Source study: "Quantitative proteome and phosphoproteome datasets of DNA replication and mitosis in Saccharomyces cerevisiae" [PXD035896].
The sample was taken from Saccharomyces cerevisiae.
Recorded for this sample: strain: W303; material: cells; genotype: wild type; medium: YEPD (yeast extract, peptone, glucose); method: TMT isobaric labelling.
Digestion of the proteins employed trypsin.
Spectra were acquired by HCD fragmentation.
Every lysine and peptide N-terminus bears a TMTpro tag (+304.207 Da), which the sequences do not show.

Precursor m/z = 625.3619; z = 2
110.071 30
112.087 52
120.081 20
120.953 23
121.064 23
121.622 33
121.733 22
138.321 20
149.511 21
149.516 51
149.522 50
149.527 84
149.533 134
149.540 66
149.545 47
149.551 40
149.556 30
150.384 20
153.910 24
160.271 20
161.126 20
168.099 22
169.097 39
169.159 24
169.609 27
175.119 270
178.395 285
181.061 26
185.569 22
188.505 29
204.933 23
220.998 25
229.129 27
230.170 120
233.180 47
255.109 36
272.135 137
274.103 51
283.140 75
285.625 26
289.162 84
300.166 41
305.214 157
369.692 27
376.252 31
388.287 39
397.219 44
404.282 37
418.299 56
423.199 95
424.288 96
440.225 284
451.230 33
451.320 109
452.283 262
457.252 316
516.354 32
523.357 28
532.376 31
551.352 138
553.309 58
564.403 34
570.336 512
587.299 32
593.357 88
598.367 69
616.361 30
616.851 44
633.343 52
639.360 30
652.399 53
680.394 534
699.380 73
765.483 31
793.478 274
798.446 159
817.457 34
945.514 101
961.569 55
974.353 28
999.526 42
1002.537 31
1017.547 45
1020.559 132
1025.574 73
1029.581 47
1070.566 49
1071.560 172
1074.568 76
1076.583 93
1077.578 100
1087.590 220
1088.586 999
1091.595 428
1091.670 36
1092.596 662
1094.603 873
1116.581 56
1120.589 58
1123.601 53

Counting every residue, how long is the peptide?
8 residues in total.

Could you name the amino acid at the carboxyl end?
Arginine [R].

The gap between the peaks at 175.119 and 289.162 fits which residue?
The spacing comes out at 114.043. That corresponds to asparagine (N), residue mass 114.043.

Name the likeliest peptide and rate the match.
FVEIPANR
Probability: 90%

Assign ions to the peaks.
112.09: immonium R-NH3, 120.08: immonium F, 175.12: y1, 229.13: y4^2, 272.14: y2-NH3, 283.14: internal-PAN, 289.16: y2, 305.21: tag ion, 424.29: a1, 440.23: y4-NH3, 452.28: b1, 457.25: y4, 523.36: a2, 551.35: b2, 553.31: y5-NH3, 570.34: y5, 616.36: prec-H2O^2, 616.85: prec-NH3^2, 652.40: a3, 680.39: b3, 699.38: y6, 765.48: a4, 793.48: b4, 798.45: y7, 961.57: b6

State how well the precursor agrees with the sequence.
That is an error of -4.7 ppm, since the calculated m/z is 625.3648.

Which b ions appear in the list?
b1, b2, b3, b4 and b6.